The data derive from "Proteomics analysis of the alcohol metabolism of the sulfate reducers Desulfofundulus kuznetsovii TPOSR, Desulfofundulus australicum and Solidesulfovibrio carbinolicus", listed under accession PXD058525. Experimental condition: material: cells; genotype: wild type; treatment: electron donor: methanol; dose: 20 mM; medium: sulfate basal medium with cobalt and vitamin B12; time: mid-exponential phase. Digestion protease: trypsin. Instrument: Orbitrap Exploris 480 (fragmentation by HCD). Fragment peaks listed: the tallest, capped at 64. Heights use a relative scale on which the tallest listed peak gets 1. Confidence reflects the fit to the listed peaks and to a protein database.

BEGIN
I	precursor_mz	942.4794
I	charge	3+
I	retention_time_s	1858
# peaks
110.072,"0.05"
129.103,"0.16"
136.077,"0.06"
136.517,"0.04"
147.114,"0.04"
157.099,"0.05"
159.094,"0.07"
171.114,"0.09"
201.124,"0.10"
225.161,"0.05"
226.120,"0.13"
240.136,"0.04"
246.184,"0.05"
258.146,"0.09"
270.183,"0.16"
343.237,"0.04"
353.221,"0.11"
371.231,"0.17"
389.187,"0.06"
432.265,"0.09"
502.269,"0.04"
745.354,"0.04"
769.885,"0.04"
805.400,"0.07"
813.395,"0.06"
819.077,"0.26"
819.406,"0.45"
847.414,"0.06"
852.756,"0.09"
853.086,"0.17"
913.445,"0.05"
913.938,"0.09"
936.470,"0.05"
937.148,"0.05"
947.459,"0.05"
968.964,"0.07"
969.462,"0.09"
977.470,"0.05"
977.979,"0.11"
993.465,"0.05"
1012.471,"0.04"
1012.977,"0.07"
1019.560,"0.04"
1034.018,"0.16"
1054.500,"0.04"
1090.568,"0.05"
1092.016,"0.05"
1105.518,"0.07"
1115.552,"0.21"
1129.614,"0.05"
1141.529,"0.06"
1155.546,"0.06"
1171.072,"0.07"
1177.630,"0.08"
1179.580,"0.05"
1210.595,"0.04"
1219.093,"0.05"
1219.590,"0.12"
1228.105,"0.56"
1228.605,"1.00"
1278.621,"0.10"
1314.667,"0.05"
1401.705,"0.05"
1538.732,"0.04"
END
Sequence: LGVTPQYIQDTAHSHSATLNQMWVK
Confidence: confident
Mods: none
Molecular formula: C125H193N35O38S
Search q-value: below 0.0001
Neutral mass: 2824.416 Da
Stretches of unproven order: L1-G2, D10-A12, T18-L19, N20-M22
Peak identities: y1 = 147.114, y2 = 246.184, y3 = 432.265, y6 = 805.400, y8 = 1019.560, y9 = 1090.568, y10 = 1177.630, y11 = 1314.667, y12 = 1401.705, y13 = 1538.732, y13^2 = 769.885, y16^2 = 913.445, y17^2 = 977.470, y18^2 = 1034.018, y19^2 = 1115.552, y20^2 = 1179.580, y21^2 = 1228.105, y22^2 = 1278.621, y22^3 = 852.756, b2 = 171.114, b3 = 270.183, b4 = 371.231, y1-H2O = 129.103, y15-NH3^2 = 847.414, y17-NH3^2 = 968.964, y20-NH3^2 = 1171.072, y21-H2O^2 = 1219.093, y21-NH3^2 = 1219.590, b4-H2O = 353.221, a4 = 343.237, precursor-H2O^3 = 936.470, internal GV = 157.099, internal VT = 201.124, internal PQ = 226.120, internal GVT-H2O = 240.136, internal GVT = 258.146, internal PQY = 389.187, internal PQYI = 502.269, internal PQYIQD = 745.354, Imm-H = 110.072, Imm-Y = 136.077, Imm-W = 159.094, y22^3+i = 853.086, y17-NH3^2+i = 969.462, y21^2+i = 1228.605